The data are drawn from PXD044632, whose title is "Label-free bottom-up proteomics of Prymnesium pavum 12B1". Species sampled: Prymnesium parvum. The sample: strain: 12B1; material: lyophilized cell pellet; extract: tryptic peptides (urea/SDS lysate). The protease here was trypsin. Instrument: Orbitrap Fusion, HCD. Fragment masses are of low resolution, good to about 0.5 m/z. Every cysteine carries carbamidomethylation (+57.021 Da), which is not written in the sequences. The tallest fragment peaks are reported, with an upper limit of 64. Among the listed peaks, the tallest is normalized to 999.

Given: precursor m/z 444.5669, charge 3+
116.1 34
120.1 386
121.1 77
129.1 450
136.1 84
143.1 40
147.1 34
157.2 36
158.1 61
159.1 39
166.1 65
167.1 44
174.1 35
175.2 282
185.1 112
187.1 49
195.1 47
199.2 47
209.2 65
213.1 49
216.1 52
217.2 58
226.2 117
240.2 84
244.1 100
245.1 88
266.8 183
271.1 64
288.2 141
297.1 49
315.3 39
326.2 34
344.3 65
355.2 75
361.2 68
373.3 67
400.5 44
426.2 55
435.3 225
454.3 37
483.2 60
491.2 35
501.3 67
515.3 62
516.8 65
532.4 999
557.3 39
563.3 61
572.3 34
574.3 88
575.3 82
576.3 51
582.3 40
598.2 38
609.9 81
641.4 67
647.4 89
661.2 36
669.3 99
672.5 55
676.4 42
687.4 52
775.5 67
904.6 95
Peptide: [Acetyl]-AADKEKDPFLR [99%]
Modified residues: acetylation on the N-terminus | Chemical formula: C59H94N16O19 | Calculated mass: 1330.6881 Da | Intensity explained: 49% | Organism: Prymnesium parvum | Neutral mass: 1330.679 Da
Fragment annotation:
- y1 +R, 175.2
- y2 +L, 288.2
- y3 +F, 435.3
- y4 +P, 532.4
- y4^2, 266.8
- y5 +D, 647.4
- y6 +K, 775.5
- y7 +E, 904.6
- y8^2 +K, 516.8
- y9^2 +D, 574.3
- y10^2 +A, 609.9
- b2 +[Acetyl]-AA, 185.1
- b5 +DKE, 557.3
- y1-17, 158.1
- y4-17, 515.3
- immonium F, 120.1